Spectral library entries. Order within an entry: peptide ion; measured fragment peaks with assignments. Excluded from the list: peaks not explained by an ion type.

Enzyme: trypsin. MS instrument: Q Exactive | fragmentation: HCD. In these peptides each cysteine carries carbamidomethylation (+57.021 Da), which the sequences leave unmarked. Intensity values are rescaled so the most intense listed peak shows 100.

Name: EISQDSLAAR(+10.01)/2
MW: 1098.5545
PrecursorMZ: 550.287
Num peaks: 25
101.072 20 imm Q
102.056 14 a1
173.129 8 int(IS-CO)
185.128 32 y1
198.087 4 int(SQ-H2O)
201.124 7 int(IS)
215.139 100 a2
216.098 25 int(SQ)
225.124 14 b2-H2O
243.134 16 b2
244.093 4 int(QD)
256.166 9 y2
311.172 4 int(ISQ-H2O)
312.154 13 b3-H2O
327.202 24 y3
329.182 3 int(ISQ)
331.124 7 int(SQD)
376.701 13 y7-H2O++
420.710 7 y8-NH3++
440.286 8 y4
527.319 39 y5
642.347 54 y6
753.374 15 y7-NH3
770.405 17 y7
857.438 73 y8
Confidence in the match: 99%

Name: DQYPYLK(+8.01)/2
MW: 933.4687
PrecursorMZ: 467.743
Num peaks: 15
136.076 100 imm Y
137.117 46 y1-H2O
155.127 49 y1
216.099 7 a2
226.082 18 b2-H2O
227.067 28 b2-NH3
244.094 57 b2
250.201 6 y2-H2O
268.211 44 y2
374.209 8 int(PYL)
424.185 10 int(YPY)
431.274 24 y3
528.328 68 y4
691.388 27 y5
802.415 6 y6-NH3
Confidence in the match: 99%

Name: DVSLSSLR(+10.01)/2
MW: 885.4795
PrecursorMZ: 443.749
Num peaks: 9
185.128 31 y1
187.108 100 a2
215.103 14 b2
284.125 6 b3-H2O
298.212 6 y2
385.246 3 y3
472.277 27 y4
585.358 8 y5
672.393 53 y6
Confidence in the match: 99%

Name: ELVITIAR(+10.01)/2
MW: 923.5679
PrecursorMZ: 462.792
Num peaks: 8
102.055 21 a1
185.128 59 y1
215.139 100 a2
243.133 51 b2
369.248 9 y3
470.297 71 y4
583.381 58 y5
682.445 42 y6
Confidence in the match: 99%